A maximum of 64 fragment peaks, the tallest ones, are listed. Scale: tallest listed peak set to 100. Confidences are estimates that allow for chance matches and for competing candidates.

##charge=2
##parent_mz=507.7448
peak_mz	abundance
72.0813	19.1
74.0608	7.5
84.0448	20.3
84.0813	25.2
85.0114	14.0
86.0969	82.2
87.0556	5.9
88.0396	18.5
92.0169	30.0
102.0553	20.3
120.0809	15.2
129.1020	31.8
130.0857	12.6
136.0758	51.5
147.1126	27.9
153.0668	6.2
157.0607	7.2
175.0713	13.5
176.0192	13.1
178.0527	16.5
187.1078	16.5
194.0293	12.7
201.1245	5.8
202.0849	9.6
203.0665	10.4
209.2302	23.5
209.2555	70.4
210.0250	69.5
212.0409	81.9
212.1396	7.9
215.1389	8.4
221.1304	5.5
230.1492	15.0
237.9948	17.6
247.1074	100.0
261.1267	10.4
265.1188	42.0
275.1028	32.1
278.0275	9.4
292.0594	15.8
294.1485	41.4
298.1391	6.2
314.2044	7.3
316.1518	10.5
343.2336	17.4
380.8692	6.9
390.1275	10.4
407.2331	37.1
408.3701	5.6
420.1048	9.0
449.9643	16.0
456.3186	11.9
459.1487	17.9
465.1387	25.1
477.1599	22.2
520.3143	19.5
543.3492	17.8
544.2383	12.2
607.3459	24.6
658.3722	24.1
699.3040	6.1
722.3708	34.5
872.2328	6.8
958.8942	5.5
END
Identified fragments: 84.0448 [imm E-H2O], 84.0813 [imm K-NH3], 86.0969 [imm L/I], 88.0396 [imm D], 102.0553 [a1], 129.1020 [y1-H2O], 130.0857 [y1-NH3], 136.0758 [imm Y], 147.1126 [y1], 230.1492 [y2-CH4SO], 265.1188 [a2], 275.1028 [b2-H2O], 294.1485 [y2], 298.1391 [internal DSL-H2O], 314.2044 [internal SLL], 316.1518 [internal DSL], 343.2336 [y3-CH4SO], 390.1275 [b3-H2O], 407.2331 [y3], 456.3186 [y4-CH4SO], 477.1599 [b4-H2O], 520.3143 [y4], 543.3492 [y5-CH4SO], 607.3459 [y5], 658.3722 [y6-CH4SO], 722.3708 [y6]
Top candidate: EYDSLLM[Oxidation]K
ID confidence: confident
Alternatives: -
PTMs: oxidation on M7
Formula: C44H71N9O16S
Calculated mass: 1013.4739 Da
Intensity explained: 47%
Order taken from the database: E1-Y2

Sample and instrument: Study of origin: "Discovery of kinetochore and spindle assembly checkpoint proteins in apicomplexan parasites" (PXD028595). The specimen is from Plasmodium berghei anka. On-bead reduction (DTE), alkylation (iodoacetamide) and overnight trypsin digestion in urea/ammonium bicarbonate, C18 desalting; nanoLC (Easy nLC 1000, 25 cm C18, 90 min) on Q Exactive HF, data-dependent HCD top 20. For these measurements the instrument was Q Exactive HF.